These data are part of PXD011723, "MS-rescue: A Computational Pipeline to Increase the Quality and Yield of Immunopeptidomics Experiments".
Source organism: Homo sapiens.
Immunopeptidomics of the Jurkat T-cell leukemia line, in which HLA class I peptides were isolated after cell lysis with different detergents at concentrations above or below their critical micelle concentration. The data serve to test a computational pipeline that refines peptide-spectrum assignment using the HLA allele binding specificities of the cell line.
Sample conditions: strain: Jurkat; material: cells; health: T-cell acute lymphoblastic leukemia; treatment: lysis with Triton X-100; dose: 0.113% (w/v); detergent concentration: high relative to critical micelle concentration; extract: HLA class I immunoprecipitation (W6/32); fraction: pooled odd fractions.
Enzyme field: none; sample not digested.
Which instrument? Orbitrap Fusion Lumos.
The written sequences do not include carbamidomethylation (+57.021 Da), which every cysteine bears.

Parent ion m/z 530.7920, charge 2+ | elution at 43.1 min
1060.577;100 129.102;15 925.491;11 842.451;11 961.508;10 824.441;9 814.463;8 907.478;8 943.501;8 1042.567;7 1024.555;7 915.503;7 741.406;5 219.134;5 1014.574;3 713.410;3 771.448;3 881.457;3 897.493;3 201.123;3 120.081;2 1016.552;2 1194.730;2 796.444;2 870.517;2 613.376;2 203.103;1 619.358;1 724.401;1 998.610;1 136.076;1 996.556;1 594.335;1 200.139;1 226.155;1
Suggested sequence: [Gln->pyro-Glu]-QPKRTFTTV [99%]
Modifications: cyclisation to pyroglutamate on the N-terminus | Calculated mass: 1059.5713 Da | Mass error: -1.7 ppm | Cleavages seen: 5 of 8 | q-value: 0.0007
Ion assignments:
ion	m/z
y2 +TV	219.134
y6	724.401
b5	594.335
b6 +F	741.406
b7 +T	842.451
b8 +T	943.501
y2-H2O	201.123
b7-H2O	824.441
b8-H2O	925.491
a6	713.410
a7	814.463
a8	915.503
precursor	1060.577
imm. F	120.081